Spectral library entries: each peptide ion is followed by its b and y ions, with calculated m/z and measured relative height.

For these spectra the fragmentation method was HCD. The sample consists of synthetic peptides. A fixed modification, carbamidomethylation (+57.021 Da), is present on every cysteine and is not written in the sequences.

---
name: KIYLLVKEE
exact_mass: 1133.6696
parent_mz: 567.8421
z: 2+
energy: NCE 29
peak_list:
  148.06: 15  # y1
  242.19: 38  # b2
  277.10: 18  # y2
  405.20: 93  # y3
  405.25: 15  # b3
  494.32: 45  # b8++
  504.27: 47  # y4
  518.33: 18  # b4
  617.35: 38  # y5
  631.42: 25  # b5
  730.49: 47  # b6
  858.58: 12  # b7
  893.50: 100  # y7
  987.62: 5  # b8
  1006.58: 25  # y8

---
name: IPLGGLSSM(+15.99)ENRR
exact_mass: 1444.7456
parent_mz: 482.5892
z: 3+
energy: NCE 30
peak_list:
  175.12: 3  # y1
  211.14: 19  # b2
  223.14: 2  # y3++
  448.21: 2  # y7++
  504.75: 1  # y8++
  533.26: 6  # y9++
  561.77: 100  # y10++
  618.31: 77  # y11++
  666.84: 44  # y12++

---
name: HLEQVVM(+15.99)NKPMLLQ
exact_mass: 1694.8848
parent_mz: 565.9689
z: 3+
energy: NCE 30
peak_list:
  147.08: 100  # y1
  251.15: 23  # b2
  254.63: 2  # b4++
  260.16: 22  # y2
  304.16: 2  # b5++
  353.70: 3  # b6++
  380.19: 7  # b3
  508.25: 26  # b4
  548.28: 9  # b9++
  596.81: 3  # b10++
  601.34: 7  # y5
  607.32: 40  # b5
  662.33: 10  # b11++
  706.39: 23  # b6
  718.87: 11  # b12++
  729.43: 4  # y6
  775.42: 6  # b13++
  843.48: 4  # y7
  853.42: 7  # b7
  967.47: 5  # b8
  990.51: 7  # y8
  1095.56: 3  # b9

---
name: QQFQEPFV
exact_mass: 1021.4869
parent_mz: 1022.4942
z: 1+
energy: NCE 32
peak_list:
  257.12: 72  # b2
  265.15: 56  # y2
  362.21: 100  # y3
  404.19: 91  # b3
  491.25: 11  # y4
  532.25: 13  # b4
  661.29: 13  # b5

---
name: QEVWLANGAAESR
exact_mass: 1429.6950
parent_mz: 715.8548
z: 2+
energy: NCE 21
peak_list:
  258.11: 36  # b2
  262.15: 14  # y2
  357.18: 48  # b3
  391.19: 7  # y3
  462.23: 16  # y4
  533.27: 7  # y5
  537.77: 18  # y10++
  543.26: 18  # b4
  587.30: 9  # y11++
  590.29: 27  # y6
  656.34: 20  # b5
  704.33: 57  # y7
  727.38: 9  # b6
  775.37: 100  # y8
  841.42: 5  # b7
  888.45: 55  # y9
  969.48: 2  # b9
  1074.53: 59  # y10
  1169.56: 2  # b11
  1173.60: 27  # y11

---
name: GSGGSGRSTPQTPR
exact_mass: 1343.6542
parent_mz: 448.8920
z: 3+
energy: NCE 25
peak_list:
  145.06: 12  # b2
  272.17: 2  # y2
  299.67: 11  # y5++
  373.22: 3  # y3
  500.27: 8  # y9++
  501.28: 3  # y4
  543.79: 12  # y10++
  572.30: 22  # y11++
  598.33: 10  # y5
  600.81: 100  # y12++
  747.34: 4  # b9

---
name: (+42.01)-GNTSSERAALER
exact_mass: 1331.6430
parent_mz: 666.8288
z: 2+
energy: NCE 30
peak_list:
  175.12: 100  # y1
  214.08: 11  # b2
  304.16: 7  # y2
  315.13: 14  # b3
  358.21: 31  # y6++
  387.67: 1  # b7++
  402.16: 3  # b4
  417.25: 8  # y3
  422.74: 2  # y7++
  423.19: 1  # b8++
  466.25: 4  # y8++
  488.28: 10  # y4
  509.77: 7  # y9++
  559.32: 20  # y5
  617.31: 2  # y11++
  774.34: 6  # b7
  845.37: 4  # b8
  916.41: 10  # b9
  1018.53: 2  # y9
  1029.50: 10  # b10
  1158.54: 44  # b11